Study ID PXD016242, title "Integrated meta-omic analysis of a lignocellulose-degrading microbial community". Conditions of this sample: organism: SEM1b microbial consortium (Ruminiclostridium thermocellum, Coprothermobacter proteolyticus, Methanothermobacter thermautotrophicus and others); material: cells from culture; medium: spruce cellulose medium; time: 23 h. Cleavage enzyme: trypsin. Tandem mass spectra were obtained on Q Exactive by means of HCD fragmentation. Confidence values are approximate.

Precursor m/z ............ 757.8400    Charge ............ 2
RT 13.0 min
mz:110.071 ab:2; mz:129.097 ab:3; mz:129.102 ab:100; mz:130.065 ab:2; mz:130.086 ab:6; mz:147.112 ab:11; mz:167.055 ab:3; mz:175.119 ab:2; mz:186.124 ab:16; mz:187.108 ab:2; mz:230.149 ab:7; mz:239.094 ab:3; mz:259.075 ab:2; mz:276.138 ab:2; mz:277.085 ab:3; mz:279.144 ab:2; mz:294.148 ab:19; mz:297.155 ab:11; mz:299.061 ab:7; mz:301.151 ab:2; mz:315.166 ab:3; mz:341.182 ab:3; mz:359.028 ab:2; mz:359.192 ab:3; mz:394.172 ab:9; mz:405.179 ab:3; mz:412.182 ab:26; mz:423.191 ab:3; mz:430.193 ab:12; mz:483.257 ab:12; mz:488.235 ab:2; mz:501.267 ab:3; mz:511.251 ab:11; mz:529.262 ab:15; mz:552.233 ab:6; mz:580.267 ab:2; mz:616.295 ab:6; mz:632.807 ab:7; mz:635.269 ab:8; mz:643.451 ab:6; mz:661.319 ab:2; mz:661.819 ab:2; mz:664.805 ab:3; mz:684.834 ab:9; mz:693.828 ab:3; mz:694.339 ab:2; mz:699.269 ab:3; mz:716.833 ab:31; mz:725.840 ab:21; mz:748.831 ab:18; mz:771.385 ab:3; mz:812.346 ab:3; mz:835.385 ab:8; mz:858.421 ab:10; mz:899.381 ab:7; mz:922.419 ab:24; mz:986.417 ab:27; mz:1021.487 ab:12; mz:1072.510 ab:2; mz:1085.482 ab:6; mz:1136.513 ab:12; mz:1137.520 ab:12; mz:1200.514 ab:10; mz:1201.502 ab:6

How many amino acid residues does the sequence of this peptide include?
Number of residues: 13.

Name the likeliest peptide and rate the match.
  EGKDVSSLM[+15.9949]EEM[+15.9949]K (firm)

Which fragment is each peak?
y1-H2O (129.102), y1-NH3 (130.086), y1 (147.112), y2-CH4SO (230.149), y2-H2O (276.138), y2 (294.148), b3-H2O (297.155), GKD internal (301.151), b3 (315.166), y3-CH4SO (359.192), y3-H2O (405.179), b4-H2O (412.182), y3 (423.191), b4 (430.193), y4-CH4SO (488.235), a5 (501.267), b5-H2O (511.251), b5 (529.262), y4 (552.233), b6 (616.295), y11-CH4SO++ (632.807), y5-CH4SO (635.269), y11++ (664.805), y5 (699.269), prec-CH4SO++ (725.840), prec-H2O++ (748.831), y6 (812.346), y7-CH4SO (835.385), y7 (899.381), y8-CH4SO (922.419), y8 (986.417), y9-CH4SO (1021.487), y9 (1085.482), y10-CH4SO (1136.513), y10-CH4SO isotope (1137.520), y10 (1200.514)

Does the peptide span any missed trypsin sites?
1 skipped, after K3.

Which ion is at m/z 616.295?
m/z 616.295 represents b6, namely the first 6 residues (EGKDVS), charge 1+.

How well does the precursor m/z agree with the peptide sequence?
The calculated m/z comes out at 757.8393, for an error of +0.9 ppm.

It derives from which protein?
Serine--tRNA ligase (serS, A3DI04, Acetivibrio thermocellus), residues 64 to 76.